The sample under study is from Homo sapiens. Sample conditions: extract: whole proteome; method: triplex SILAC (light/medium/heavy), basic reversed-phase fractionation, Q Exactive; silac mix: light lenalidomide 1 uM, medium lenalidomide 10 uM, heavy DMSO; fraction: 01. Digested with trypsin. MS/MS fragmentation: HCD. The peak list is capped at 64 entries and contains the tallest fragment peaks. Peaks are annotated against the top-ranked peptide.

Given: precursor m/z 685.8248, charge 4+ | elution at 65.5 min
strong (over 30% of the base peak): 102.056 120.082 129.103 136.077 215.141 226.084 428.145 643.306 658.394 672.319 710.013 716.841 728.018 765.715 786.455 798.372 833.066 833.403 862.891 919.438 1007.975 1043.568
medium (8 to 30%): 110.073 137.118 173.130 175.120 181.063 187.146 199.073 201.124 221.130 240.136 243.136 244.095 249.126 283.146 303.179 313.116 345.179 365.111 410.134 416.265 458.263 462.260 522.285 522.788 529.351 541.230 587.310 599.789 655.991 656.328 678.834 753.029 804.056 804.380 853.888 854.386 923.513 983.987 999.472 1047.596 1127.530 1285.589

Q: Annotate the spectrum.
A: y1 +R = 175.120, y2 +Q = 303.179, y3 +L = 416.265, y4 +L = 529.351, y5 +E = 658.394, y6 +Q = 786.455, y7 +H = 923.513, y7++ = 462.260, y9++ +C[+57.0215]D = 599.789, y10++ +S = 643.306, y11++ +F = 716.841, y12++ +Y = 798.372, y13++ +E = 862.891, y14++ +L = 919.438, y15+++ +K = 655.991, y17+++ +SE = 728.018, y18+++ +L = 765.715, y19+++ +D = 804.056, y20+++ +S = 833.066, b2 +EN = 244.095, y13-H2O++ = 853.888, y13-NH3++ = 854.386, b2-H2O = 226.084, b3-H2O = 313.116, b4-H2O = 428.145, b5-H2O = 541.230, b9-NH3 = 999.472, b10-H2O = 1127.530, a1 = 102.056, int(LS-CO) = 173.130, int(LS) = 201.124, int(LE-CO) = 215.141, int(LE) = 243.136, int(SEK) = 345.179, int(LSEK) = 458.263, immonium H = 110.073, immonium F = 120.082, immonium Y = 136.077, y15+++ isotope = 656.328, y20+++ isotope = 833.403

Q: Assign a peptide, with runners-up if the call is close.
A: ENSDLSEKLEYFSC[+57.0215]DHQELLQR
Estimated confidence: 0.99

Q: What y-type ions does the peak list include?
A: y1, y2, y3, y4, y5, y6, y7, y9, y10, y11, y12, y13, y14, y15, y17, y18, y19 and y20.

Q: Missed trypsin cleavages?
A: The missed-cleavage count is 1, with no cut after K8.